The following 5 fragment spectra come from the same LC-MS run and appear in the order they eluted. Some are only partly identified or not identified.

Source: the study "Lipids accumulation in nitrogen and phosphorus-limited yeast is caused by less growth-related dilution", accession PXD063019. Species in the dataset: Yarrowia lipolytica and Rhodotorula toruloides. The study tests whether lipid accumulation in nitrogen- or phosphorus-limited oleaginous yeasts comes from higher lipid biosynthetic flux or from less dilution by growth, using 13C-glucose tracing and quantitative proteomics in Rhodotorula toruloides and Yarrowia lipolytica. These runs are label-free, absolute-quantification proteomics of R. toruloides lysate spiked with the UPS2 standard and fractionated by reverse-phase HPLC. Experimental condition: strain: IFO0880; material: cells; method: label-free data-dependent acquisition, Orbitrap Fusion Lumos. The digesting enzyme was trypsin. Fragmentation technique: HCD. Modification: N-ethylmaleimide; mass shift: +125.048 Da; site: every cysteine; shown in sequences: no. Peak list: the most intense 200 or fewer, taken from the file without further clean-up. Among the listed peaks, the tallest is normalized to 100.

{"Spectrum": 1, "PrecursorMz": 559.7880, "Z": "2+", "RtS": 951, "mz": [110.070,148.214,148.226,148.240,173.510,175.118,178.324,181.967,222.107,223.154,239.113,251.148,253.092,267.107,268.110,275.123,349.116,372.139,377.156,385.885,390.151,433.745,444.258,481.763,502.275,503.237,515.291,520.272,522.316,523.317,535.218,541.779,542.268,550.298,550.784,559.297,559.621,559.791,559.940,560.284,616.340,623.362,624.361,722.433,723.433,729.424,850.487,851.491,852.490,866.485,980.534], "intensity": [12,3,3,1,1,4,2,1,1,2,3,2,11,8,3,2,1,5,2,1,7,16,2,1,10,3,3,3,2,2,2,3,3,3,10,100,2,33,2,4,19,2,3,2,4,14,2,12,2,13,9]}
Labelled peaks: [(110.070, "imm(H)"), (175.118, "y1"), (223.154, "int. HI-CO"), (251.148, "int. HI"), (253.092, "b2"), (275.123, "int. HH"), (372.139, "b3-H2O"), (390.151, "b3"), (433.745, "y8(2+)"), (444.258, "y4"), (502.275, "y9(2+)"), (503.237, "b4"), (515.291, "y5"), (550.784, "precursor-H2O(2+)"), (559.791, "precursor(2+)"), (616.340, "y6"), (729.424, "y7"), (866.485, "y8")]
Best candidate: DHHITAPATR
ID confidence: very high
PTMs: none
Likely co-fragmented peptide: HEQVTPIHR, charge 2, m/z 558.80; its peaks: b2 267.107, y4 522.316, y5 623.362, y6 722.433, y7 850.487

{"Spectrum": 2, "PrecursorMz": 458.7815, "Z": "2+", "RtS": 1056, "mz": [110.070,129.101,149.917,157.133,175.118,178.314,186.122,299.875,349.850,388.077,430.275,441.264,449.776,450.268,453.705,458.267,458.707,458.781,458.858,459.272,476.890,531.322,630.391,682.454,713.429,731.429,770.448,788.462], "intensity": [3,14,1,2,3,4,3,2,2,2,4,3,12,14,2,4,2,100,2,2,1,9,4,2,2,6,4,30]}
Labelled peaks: [(175.118, "y1"), (186.122, "b2"), (430.275, "y4"), (449.776, "precursor-H2O(2+)"), (450.268, "precursor-NH3(2+)"), (458.781, "precursor(2+)"), (531.322, "y5"), (630.391, "y6"), (713.429, "y7-H2O"), (770.448, "y8-H2O"), (788.462, "y8")]
Best candidate: KGTVTGVVR
ID confidence: very high
PTMs: none

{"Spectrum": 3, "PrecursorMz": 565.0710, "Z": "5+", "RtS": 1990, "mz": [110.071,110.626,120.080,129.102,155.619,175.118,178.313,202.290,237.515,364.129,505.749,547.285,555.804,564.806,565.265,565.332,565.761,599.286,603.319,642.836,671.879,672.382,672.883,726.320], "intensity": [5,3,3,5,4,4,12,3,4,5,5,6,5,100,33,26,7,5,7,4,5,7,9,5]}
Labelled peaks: none
Best candidate: unidentified

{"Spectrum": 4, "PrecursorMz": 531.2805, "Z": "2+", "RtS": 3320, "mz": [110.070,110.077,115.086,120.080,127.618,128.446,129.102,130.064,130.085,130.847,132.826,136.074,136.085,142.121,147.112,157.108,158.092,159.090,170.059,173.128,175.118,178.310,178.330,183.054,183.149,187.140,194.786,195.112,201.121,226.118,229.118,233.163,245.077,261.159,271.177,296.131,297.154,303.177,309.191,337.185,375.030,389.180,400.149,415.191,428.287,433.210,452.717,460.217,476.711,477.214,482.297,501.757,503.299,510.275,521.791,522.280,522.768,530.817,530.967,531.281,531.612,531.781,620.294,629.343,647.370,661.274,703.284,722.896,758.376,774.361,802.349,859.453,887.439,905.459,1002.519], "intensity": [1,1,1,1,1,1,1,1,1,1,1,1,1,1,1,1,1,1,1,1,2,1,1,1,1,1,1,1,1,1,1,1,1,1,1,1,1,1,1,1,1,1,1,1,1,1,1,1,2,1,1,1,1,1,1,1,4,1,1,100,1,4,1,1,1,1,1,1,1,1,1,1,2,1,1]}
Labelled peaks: [(120.080, "imm(F)"), (157.108, "y1-H2O"), (158.092, "y1-NH3"), (175.118, "y1"), (271.177, "y2-NH3"), (433.210, "b3"), (522.280, "precursor-H2O(2+)"), (522.768, "precursor-NH3(2+)"), (531.281, "precursor(2+)"), (531.781, "precursor(2+)+i"), (629.343, "y4"), (661.274, "b4"), (758.376, "y5"), (774.361, "b5"), (887.439, "b6"), (905.459, "y6")]
Best candidate: RFECLLR
ID confidence: high
PTMs: only the fixed ones

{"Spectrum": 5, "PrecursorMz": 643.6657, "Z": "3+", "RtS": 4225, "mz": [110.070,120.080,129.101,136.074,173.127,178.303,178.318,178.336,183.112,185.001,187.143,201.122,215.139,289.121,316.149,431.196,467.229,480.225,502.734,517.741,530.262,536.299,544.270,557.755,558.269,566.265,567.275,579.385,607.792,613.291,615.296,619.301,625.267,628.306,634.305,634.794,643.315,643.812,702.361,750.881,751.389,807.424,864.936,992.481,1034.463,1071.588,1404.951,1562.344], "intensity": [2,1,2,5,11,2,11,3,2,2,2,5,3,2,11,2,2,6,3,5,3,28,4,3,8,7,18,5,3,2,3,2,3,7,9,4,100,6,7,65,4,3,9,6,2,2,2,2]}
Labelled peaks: [(110.070, "imm(H)"), (120.080, "imm(F)"), (136.074, "imm(Y)"), (173.127, "a2"), (183.112, "b2-H2O"), (201.122, "b2"), (316.149, "b3"), (702.361, "y12(2+)"), (750.881, "y13(2+)"), (751.389, "y13(2+)+i"), (807.424, "y14(2+)"), (864.936, "y15(2+)")]
Best candidate: SLDIPPFSHAYTSPLQR
ID confidence: high
PTMs: none